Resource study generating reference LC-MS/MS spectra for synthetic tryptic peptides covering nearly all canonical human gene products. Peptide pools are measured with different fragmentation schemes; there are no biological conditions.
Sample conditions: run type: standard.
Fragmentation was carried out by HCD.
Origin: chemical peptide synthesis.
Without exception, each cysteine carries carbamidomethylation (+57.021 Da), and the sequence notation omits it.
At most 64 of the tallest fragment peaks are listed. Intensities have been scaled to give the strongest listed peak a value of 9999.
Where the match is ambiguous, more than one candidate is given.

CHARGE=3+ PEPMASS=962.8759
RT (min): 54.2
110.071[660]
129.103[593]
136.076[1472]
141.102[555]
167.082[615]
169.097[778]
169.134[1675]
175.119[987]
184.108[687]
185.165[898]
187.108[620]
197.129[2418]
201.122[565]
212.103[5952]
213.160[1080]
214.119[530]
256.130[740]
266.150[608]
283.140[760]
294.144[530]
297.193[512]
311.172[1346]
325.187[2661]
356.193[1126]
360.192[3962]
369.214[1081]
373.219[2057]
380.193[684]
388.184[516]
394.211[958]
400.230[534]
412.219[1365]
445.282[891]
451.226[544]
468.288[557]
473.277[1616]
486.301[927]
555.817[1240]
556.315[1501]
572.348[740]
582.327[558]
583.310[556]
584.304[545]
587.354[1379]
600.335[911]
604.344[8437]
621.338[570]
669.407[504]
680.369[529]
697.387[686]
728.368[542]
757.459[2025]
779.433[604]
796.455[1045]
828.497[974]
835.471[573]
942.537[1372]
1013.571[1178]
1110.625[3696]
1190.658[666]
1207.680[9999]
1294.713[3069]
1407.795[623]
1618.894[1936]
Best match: VLSSVNPVPVYIPNLSPPANAGITLPTR, confident
PTMs: none
Chemical formula: C132H216N34O38
Calculated mass: 2885.6015 Da
Error: +1.5 ppm
Order taken from the database: V1-L2, S3-N6, P9-I12, P13-N14, G22-I23, T24-L25, P26-T27
Ion assignments:
110.071[660] "n/a"
129.103[593] "n/a"
136.076[1472] "immonium Y"
141.102[555] "internal PA-CO"
167.082[615] "n/a"
169.097[778] "internal PA"
169.134[1675] "internal PV-CO"
175.119[987] "y1"
184.108[687] "internal NP-CO"
185.165[898] "a2"
187.108[620] "internal SV"
197.129[2418] "internal PV"
201.122[565] "internal LS"
212.103[5952] "internal NP"
213.160[1080] "b2"
214.119[530] "internal VN"
256.130[740] "n/a"
266.150[608] "internal PPA"
283.140[760] "internal PAN"
294.144[530] "n/a"
297.193[512] "n/a"
311.172[1346] "internal VNP"
325.187[2661] "internal IPN"
356.193[1126] "y3-NH3"
360.192[3962] "internal PVY"
369.214[1081] "b4-H2O"
373.219[2057] "y3"
380.193[684] "internal PPAN"
388.184[516] "internal SSVN"
394.211[958] "n/a"
400.230[534] "n/a"
412.219[1365] "internal PNLS"
445.282[891] "n/a"
451.226[544] "n/a"
468.288[557] "n/a"
473.277[1616] "internal PVYI"
486.301[927] "n/a"
555.817[1240] "y11^2+"
556.315[1501] "internal PVPVY"
572.348[740] "n/a"
582.327[558] "b6-H2O"
583.310[556] "b6-NH3"
584.304[545] "n/a"
587.354[1379] "y5"
600.335[911] "b6"
604.344[8437] "y12^2+"
621.338[570] "n/a"
669.407[504] "n/a"
680.369[529] "n/a"
697.387[686] "b7"
728.368[542] "n/a"
757.459[2025] "y7"
779.433[604] "b8-NH3"
796.455[1045] "b8"
828.497[974] "y8"
835.471[573] "n/a"
942.537[1372] "y9"
1013.571[1178] "y10"
1110.625[3696] "y11"
1190.658[666] "y12-NH3"
1207.680[9999] "y12"
1294.713[3069] "y13"
1407.795[623] "y14"
1618.894[1936] "y16"